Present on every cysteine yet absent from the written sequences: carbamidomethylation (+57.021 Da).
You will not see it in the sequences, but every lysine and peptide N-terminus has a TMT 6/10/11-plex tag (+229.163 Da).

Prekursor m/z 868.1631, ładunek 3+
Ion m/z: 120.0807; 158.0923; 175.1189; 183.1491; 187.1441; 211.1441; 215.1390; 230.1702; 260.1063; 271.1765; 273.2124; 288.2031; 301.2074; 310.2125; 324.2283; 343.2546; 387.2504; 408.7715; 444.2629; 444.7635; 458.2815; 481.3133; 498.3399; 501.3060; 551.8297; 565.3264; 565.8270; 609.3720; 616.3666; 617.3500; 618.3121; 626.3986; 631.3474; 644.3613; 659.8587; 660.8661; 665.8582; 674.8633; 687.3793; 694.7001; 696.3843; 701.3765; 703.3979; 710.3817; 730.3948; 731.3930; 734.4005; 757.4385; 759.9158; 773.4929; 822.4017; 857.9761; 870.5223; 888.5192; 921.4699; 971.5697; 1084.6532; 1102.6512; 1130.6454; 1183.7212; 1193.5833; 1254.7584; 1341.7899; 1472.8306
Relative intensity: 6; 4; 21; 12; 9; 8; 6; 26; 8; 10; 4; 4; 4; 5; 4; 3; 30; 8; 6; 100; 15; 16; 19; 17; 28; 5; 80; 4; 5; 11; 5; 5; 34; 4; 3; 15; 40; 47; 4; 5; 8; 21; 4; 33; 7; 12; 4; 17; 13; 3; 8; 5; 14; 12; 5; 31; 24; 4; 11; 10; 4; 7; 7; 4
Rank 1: AKDDLEMSAVITIMQPILR, probability 99%
Modifications: only the fixed ones
Molecular formula: C109[13C]8H202N26[15N]2O33S2
Share of listed intensity explained: 80%
Bonds covered: 16 of 18
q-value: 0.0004
Measured neutral mass: 2601.467 Da
Stretches of unproven order: K2-D3, P16-I17
Ion assignments: y1+ 175.1189; y2+ 288.2031; y4+ 498.3399; y5+ 626.3986; y6+ 757.4385; y7+ 870.5223; y8+ 971.5697; y9+ 1084.6532; y10+ 1183.7212; y11+ 1254.7584; y12+ 1341.7899; y13+ 1472.8306; y15++ 857.9761; b1+ 301.2074; b3+ 773.4929; b3++ 387.2504; b4+ 888.5192; b4++ 444.7635; b5++ 501.3060; b6+ 1130.6454; b6++ 565.8270; b7++ 631.3474; b8++ 674.8633; b9++ 710.3817; b10++ 759.9158; y1-NH3+ 158.0923; y2-NH3+ 271.1765; y4-NH3+ 481.3133; y5-NH3+ 609.3720; b8-H2O++ 665.8582; b9-H2O++ 701.3765; a1+ 273.2124; a6+ 1102.6512; internal-PI-CO 183.1491; internal-IT-CO 187.1441; internal-PI 211.1441; internal-IT 215.1390; internal-MQ 260.1063; internal-PIL 324.2283; intact tag 230.1702

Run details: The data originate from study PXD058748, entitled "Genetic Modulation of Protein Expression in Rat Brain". In terms of species, the sample is from Rattus norvegicus. Conditions of this sample: material: whole brain. Digestion: trypsin. MS2 spectra: HCD, acquired on Orbitrap Fusion.